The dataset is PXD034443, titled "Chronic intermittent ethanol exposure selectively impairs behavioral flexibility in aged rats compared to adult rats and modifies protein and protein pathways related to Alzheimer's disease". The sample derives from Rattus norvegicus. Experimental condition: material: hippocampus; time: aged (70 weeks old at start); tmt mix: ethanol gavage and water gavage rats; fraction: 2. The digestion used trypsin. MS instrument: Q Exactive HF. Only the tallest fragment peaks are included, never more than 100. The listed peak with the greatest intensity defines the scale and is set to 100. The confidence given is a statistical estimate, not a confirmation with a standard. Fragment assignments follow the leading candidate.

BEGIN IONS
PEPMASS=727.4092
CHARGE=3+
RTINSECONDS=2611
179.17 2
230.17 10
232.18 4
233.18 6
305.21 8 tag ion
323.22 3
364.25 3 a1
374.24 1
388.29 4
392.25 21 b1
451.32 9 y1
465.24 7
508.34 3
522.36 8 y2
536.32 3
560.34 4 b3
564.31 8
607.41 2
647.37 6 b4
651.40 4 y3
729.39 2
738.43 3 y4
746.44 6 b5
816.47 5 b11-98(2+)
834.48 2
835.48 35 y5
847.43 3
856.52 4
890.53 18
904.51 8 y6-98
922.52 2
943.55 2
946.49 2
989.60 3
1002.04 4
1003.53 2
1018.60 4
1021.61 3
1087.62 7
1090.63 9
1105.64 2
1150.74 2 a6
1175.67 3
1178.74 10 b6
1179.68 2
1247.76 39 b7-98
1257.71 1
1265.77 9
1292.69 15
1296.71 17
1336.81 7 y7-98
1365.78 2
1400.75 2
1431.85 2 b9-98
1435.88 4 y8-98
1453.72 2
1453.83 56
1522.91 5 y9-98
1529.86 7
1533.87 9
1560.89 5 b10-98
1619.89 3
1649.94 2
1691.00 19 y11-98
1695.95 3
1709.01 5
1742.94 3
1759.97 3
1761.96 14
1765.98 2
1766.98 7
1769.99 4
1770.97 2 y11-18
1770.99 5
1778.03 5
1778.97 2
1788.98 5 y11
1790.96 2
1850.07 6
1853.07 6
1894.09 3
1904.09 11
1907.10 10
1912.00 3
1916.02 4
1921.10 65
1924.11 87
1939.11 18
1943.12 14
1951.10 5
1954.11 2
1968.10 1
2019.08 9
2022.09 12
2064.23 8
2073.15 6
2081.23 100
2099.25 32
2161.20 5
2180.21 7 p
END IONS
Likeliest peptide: [TMTpro]-SPASVK[TMTpro]S[Phospho]PSEAK[TMTpro]
Probability correct: 99%
Calculated mass: 2179.2071 Da | Share of listed intensity explained: 24% | Backbone bonds with an ion: 10 of 11 | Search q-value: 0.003 | Protein match: Neurofilament heavy polypeptide (Nefh, P16884) | Species: Rattus norvegicus